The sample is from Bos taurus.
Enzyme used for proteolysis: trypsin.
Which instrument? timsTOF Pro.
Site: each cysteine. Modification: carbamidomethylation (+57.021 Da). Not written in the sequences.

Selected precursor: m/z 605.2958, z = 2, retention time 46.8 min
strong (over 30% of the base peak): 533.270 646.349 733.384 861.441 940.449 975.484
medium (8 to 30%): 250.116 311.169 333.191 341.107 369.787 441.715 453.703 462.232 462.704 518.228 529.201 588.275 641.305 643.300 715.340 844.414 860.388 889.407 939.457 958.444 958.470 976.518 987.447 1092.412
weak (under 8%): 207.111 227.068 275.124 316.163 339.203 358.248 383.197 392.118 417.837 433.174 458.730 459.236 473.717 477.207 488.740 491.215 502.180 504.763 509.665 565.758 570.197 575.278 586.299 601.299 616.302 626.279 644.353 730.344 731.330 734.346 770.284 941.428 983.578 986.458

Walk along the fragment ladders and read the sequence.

The 2+ precursor ion, m/z 605.2958, has neutral mass 1208.577 Da.

Start at 19.018 (water plus a proton) and follow the y series from the C-terminus:
y2 333.191: +314.173 = maybe K + W; order not shown
y3 462.232: +129.041 = E
y4 533.270: +71.038 = A
y5 646.349: +113.079 = L/I
y6 733.384: +87.035 = S
y7 861.441: +128.057 = Q
y8 975.484: +114.043 = N
End of the y ladder to MH+: 234.10 = maybe A + Y, or F + S, or H + P; order not shown

Combined: <gap 234.10>NQSLAE<gap 314.173>. These steps give only the mass of each gap. Each L may be isoleucine.

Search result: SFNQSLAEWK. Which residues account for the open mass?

Gap 234.10 -> SF (234.100)
Gap 314.173 -> WK (314.174)
Peptide mass: 1208.583 Da (calculated).

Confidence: 99%
Explained peaks: 207.111 is a2; 316.163 is y2-NH3; 333.191 is y2; 462.232 is y3; 477.207 is b4; 533.270 is y4; 646.349 is y5; 730.344 is b7-H2O; 731.330 is b7-NH3; 733.384 is y6; 844.414 is y7-NH3; 861.441 is y7; 975.484 is y8